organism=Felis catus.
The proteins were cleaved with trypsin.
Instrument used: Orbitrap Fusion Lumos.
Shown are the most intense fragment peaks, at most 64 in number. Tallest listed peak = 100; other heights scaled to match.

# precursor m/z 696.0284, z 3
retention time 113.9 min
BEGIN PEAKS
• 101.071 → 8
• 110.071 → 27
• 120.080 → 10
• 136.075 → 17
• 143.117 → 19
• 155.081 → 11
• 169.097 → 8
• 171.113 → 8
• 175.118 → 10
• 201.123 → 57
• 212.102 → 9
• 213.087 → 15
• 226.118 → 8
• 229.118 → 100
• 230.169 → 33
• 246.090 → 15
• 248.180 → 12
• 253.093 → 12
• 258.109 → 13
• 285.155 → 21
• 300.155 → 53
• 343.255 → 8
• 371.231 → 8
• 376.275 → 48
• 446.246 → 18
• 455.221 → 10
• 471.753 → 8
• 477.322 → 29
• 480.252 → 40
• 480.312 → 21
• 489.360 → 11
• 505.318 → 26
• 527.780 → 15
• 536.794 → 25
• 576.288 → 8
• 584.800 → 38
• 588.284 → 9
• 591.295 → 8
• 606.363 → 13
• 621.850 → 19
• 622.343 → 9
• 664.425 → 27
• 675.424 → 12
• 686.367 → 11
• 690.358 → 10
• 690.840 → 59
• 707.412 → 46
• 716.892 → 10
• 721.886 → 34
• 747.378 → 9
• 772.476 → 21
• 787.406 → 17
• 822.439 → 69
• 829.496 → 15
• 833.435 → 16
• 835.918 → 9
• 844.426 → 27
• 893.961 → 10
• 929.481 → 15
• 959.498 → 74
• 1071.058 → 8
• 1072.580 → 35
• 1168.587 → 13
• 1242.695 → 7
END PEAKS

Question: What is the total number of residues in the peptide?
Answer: Number of residues: 17.

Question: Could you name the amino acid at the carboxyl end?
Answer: Lysine [K].

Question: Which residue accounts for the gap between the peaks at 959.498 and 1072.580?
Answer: Gap of 113.082 observed, consistent with residue mass 113.084 for leucine or isoleucine (L/I).

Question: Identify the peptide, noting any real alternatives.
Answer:
  VEAVNMAEGIIHDTETK[+229.1629]	99%

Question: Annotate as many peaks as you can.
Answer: 110.07 = imm. H, 143.12 = AV-CO internal, 171.11 = AV internal, 201.12 = a_2, 229.12 = b_2, 230.17 = whole tag, 246.09 = NM internal, 253.09 = HD internal, 258.11 = AEG internal, 285.16 = AVN internal, 300.16 = b_3, 376.28 = y_1, 477.32 = y_2, 480.25 = y_6^2+, 536.79 = y_7^2+, 606.36 = y_3, 621.85 = y_9^2+, 686.37 = y_10^2+, 707.41 = y_4, 721.89 = y_11^2+, 787.41 = y_12^2+, 822.44 = y_5, 835.92 = y_13-NH3^2+, 844.43 = y_13^2+, 893.96 = y_14^2+, 929.48 = y_15^2+, 959.50 = y_6, 1072.58 = y_7, 1242.70 = y_9

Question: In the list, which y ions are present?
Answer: y1, y2, y3, y4, y5, y6, y7, y9, y10, y11, y12, y13, y14 and y15.

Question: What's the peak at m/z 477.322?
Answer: Ion: y_2. m/z: 477.322. Corresponds to the last 2 residues (TK), charge 1+.

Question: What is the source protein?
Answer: Stress-70 protein, mitochondrial (HSPA9, A0ABI7Z9Y6), residues 579 to 595.